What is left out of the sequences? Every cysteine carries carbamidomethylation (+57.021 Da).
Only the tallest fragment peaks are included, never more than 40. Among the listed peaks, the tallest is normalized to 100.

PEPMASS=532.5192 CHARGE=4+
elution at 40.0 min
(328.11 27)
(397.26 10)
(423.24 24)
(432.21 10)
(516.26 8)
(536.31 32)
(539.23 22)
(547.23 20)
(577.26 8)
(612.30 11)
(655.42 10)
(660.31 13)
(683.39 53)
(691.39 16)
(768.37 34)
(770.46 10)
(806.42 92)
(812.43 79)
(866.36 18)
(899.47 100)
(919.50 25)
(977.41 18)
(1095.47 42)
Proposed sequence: TQTTHAQPDDLIDFFHLK
Assignment confidence: fairly confident, 90%
Alternatives: none in contention
Chemical formula: C96H143N25O30
Monoisotopic mass: 2126.0433 Da
Share of listed intensity explained: 40%
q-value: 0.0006
Precursor neutral mass: 2126.048 Da
Order not fixed by the main ion series: T1-T4, H5-Q7, P8-D10, H16-K18
Explained peaks:
397.26 y3
432.21 b4
539.23 b10-H2O++
547.23 int DFFH
691.39 y5
768.37 b7
806.42 y6
919.50 y7
1095.47 b10

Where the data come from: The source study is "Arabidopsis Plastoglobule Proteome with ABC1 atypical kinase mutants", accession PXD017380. This sample is of Arabidopsis thaliana origin. Sample details: strain: Col-0; time: 2.5 weeks growth; medium: soil, 16 hour photoperiod. The proteins underwent trypsin digestion. Which instrument? Q Exactive.